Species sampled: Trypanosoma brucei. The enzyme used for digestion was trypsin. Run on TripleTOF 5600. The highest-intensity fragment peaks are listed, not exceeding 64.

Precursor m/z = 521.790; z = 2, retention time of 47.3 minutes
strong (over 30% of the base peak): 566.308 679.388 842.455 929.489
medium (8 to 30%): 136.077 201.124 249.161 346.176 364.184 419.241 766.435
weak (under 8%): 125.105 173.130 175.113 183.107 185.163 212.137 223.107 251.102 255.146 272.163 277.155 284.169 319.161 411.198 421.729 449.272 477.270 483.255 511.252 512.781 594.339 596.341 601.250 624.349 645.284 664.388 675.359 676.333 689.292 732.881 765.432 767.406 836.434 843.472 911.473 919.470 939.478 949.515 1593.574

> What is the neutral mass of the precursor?
1041.565 Da, where the mass equals 2 times (m/z − 1.00728).

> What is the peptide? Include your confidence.
LSYLFFPR - 0.99

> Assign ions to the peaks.
y4 (566.308), y6 (842.455), y7 (929.489), y5 (679.388), y3 (419.241), b3-H2O (346.176), imm(Y) (136.077), int. YL-CO (249.161), b3 (364.184), b2 (201.124), a2 (173.130), b4 (477.270), y2 (272.163), y6++ (421.729), y6 isotope (843.472), a4 (449.272), int. YL (277.155), y2-NH3 (255.146), p-H2O++ (512.781), b5 (624.349), int. SY (251.102), int. SYLF (511.252), a5 (596.341), int. SY-CO (223.107), y1 (175.113), y7-H2O (911.473), b2-H2O (183.107)

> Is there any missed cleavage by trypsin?
Missed sites: 0.

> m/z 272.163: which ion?
Ion y2 is the peak at m/z 272.163: the last 2 residues (PR), charge 1+.

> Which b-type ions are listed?
b2, b3, b4 and b5.